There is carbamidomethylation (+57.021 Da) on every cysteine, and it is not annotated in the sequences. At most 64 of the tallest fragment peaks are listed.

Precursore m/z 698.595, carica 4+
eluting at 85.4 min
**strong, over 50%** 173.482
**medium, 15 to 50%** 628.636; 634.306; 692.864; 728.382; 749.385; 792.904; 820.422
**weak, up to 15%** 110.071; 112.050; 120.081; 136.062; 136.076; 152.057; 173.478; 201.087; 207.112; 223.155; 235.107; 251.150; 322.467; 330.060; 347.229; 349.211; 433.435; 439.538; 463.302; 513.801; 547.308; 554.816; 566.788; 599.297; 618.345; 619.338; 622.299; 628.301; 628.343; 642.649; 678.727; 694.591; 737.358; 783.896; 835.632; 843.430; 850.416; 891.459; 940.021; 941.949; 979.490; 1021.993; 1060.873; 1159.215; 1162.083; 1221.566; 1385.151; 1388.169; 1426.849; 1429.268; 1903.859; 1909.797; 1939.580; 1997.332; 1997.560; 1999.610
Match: HLVIPHLGASTEEAEDNSAAMAAETVK (0.99)
Modified residues: none
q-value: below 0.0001
Protein's organism: Chlamydomonas reinhardtii
Measured neutral mass: 2790.351 Da
Order taken from the database: H1-L2, P5-H6, L7-E12, N17-S18, A23-E24, T25-K27
What each peak is: 110.071 is imm(H) | 201.087 is internal-EA | 223.155 is a2 | 251.150 is b2 | 347.229 is y3 | 349.211 is b6 2+ | 463.302 is b4 | 547.308 is y5 | 554.816 is b11-H2O 2+ | 618.345 is y6 | 619.338 is b12-H2O 2+ | 628.343 is b12 2+ | 634.306 is b18 3+ | 692.864 is b13 2+ | 728.382 is b14 2+ | 749.385 is y7 | 783.896 is b15-H2O 2+ | 792.904 is b15 2+ | 820.422 is y8 | 850.416 is b16 2+ | 891.459 is y9 | 941.949 is b18-H2O 2+ | 1021.993 is b20 2+ | 1221.566 is y24 2+

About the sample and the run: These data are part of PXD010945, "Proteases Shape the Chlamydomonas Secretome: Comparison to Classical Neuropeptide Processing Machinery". The sample was taken from Chlamydomonas reinhardtii. Experimental condition: material: soluble secretome of mating gametes; extract: SDS-PAGE gel slice, tryptic digest. Proteins were subjected to digestion with trypsin. Fragment spectra were generated by HCD and measured on Orbitrap Fusion.